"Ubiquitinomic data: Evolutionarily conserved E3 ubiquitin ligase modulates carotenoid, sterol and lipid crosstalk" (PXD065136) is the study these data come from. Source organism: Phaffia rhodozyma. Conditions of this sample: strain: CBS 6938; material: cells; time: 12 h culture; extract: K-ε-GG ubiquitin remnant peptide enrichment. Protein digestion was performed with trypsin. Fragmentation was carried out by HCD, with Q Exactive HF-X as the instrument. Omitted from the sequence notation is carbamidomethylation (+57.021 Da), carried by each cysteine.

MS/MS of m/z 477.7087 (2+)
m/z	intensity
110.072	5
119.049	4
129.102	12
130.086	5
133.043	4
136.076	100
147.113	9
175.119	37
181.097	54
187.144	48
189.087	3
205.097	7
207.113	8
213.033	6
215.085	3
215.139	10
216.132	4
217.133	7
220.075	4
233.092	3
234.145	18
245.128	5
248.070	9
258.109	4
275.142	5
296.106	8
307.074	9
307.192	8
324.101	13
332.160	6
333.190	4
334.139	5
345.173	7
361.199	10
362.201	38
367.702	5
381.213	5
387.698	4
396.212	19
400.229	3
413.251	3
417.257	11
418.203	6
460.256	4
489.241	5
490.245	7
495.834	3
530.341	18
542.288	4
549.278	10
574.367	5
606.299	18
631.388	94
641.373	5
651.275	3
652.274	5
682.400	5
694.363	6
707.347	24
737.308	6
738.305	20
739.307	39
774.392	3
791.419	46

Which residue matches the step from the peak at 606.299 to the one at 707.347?
Spacing 101.048 -> threonine (T), residue mass 101.048.

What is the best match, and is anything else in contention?
SCTGPYNR
Certainty: highly likely, 95%
Also possible: none

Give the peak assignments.
m/z 136.08: Imm-Y
m/z 175.12: y1
m/z 707.35: y6
m/z 606.30: y5
m/z 549.28: y4
m/z 248.07: b2
m/z 345.17: y6-H2O²⁺
m/z 275.14: y4²⁺
m/z 220.08: a2
m/z 133.04: Imm-C(cam)

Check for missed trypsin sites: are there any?
No site was missed.

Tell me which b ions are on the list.
b2.

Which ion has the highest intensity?
You are looking at Imm-Y at m/z 136.076, which corresponds to the immonium ion of tyrosine.